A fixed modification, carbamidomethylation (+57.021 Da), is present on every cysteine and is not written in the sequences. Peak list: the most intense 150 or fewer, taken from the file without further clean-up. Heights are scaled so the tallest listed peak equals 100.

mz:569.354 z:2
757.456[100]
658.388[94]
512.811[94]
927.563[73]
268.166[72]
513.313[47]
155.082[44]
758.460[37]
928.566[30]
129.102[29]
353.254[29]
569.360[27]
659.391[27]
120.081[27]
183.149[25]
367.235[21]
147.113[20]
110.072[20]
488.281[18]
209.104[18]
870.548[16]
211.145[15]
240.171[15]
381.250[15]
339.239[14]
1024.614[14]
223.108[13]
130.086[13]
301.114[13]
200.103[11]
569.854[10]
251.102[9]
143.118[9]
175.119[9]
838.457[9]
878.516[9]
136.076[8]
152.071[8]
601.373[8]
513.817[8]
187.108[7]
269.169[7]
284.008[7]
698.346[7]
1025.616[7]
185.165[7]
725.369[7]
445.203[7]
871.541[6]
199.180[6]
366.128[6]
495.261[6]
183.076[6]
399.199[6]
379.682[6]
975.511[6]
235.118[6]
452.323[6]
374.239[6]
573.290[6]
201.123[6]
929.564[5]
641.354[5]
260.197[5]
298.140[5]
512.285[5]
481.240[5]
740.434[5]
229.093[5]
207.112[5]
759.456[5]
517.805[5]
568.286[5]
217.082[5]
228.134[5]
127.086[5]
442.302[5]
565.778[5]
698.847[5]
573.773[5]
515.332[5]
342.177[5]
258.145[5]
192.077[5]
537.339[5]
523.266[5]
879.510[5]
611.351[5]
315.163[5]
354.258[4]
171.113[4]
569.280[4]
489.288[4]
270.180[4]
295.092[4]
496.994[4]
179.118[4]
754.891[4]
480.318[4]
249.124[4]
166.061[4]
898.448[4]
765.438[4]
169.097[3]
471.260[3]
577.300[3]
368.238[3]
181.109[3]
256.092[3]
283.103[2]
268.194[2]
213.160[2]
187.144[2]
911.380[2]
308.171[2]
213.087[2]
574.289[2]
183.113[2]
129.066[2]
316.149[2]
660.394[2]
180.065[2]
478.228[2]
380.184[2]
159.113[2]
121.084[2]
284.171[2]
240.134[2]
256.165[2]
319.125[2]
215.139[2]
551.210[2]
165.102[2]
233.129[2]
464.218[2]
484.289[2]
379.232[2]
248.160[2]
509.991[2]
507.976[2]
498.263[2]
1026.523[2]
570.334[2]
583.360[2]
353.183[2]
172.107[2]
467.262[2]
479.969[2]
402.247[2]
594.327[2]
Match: LPGIVGLNNIK
Estimated confidence: very high
Modifications: none
Formula: C52H92N14O14
Share of listed intensity explained: 66%
Bonds covered: 10 of 10
Observed mass: 1136.693 Da
Stretches of unproven order: none
Peak annotations: internal-PG-CO = 127.086, y(1)-H2O = 129.102, y(1)-NH3 = 130.086, internal-GI-CO = 143.118, y(1) = 147.113, internal-PG = 155.082, internal-GI = 171.113, a(2) = 183.149, internal-IV-CO = 185.165, b(2) = 211.145, internal-IV = 213.160, internal-LN = 228.134, internal-NN = 229.093, a(3) = 240.171, y(2) = 260.197, b(3) = 268.166, b(3) isotope = 269.169, internal-GIV = 270.180, internal-LNN = 342.177, a(4) = 353.254, a(4) isotope = 354.258, internal-PGIV = 367.235, internal-PGIV isotope = 368.238, y(3) = 374.239, y(7)++ = 379.232, b(4) = 381.250, internal-GLNN = 399.199, a(5) = 452.323, y(4)-NH3 = 471.260, b(5) = 480.318, y(4) = 488.281, y(4) isotope = 489.288, y(10)++ = 512.811, y(10)++ isotope = 513.313, y(10)++ 2nd isotope = 513.817, b(6) = 537.339, y(5) = 601.373, y(6) = 658.388, y(6) isotope = 659.391, y(6) 2nd isotope = 660.394, y(7)-NH3 = 740.434, y(7) = 757.456, y(7) isotope = 758.460, y(8) = 870.548, b(9) = 878.516, y(9) = 927.563, y(9) isotope = 928.566, y(9) 2nd isotope = 929.564, y(10) = 1024.614, y(10) isotope = 1025.616

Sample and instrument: Species of origin: Homo sapiens. Fragmentation by HCD.